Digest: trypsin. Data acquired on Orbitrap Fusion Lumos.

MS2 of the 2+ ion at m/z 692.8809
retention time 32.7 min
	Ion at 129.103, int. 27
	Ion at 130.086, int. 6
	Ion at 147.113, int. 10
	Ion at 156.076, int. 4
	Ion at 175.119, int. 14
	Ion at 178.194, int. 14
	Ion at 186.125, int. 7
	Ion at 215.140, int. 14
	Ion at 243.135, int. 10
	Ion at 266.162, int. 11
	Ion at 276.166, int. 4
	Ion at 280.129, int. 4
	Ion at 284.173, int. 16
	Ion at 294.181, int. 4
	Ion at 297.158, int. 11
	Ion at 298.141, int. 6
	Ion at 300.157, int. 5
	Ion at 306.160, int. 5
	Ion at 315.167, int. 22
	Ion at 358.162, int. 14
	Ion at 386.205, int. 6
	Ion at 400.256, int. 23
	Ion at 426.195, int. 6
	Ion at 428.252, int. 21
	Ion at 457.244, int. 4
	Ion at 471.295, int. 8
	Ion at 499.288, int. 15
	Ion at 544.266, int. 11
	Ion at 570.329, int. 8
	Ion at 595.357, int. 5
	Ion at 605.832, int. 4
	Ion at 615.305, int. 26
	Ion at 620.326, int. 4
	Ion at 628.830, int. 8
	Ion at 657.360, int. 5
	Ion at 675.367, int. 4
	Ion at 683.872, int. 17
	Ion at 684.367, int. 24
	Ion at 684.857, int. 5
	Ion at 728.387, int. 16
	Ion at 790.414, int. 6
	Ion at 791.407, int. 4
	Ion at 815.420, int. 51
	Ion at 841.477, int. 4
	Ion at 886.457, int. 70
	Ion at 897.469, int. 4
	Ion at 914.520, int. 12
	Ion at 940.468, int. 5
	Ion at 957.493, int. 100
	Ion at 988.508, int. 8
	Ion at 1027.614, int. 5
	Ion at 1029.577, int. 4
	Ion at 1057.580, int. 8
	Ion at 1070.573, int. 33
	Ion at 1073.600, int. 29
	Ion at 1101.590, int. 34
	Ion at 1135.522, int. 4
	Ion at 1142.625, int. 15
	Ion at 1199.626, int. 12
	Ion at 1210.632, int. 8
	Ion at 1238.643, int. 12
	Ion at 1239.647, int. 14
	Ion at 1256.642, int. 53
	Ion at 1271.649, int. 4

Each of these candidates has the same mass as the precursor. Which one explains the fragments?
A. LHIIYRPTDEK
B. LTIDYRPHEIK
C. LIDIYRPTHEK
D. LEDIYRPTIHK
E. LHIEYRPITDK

D
b and y ion matches: 2 for A, 3 for B, 3 for C, 12 for D and 2 for E.

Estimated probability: 99%
Peak annotations: 147.113 -> y1 | 284.173 -> y2 | 595.357 -> y5 | 914.520 -> y7 | 1027.614 -> y8 | 1142.625 -> y9 | 243.135 -> b2 | 358.162 -> b3 | 790.414 -> b6 | 988.508 -> b8 | 1101.590 -> b9 | 1238.643 -> b10 | 129.103 -> y1-H2O | 130.086 -> y1-NH3 | 266.162 -> y2-H2O | 215.140 -> a2 | 1073.600 -> a9 | 683.872 -> p-H2O²⁺ | 684.367 -> p-NH3²⁺ | 1239.647 -> b10+i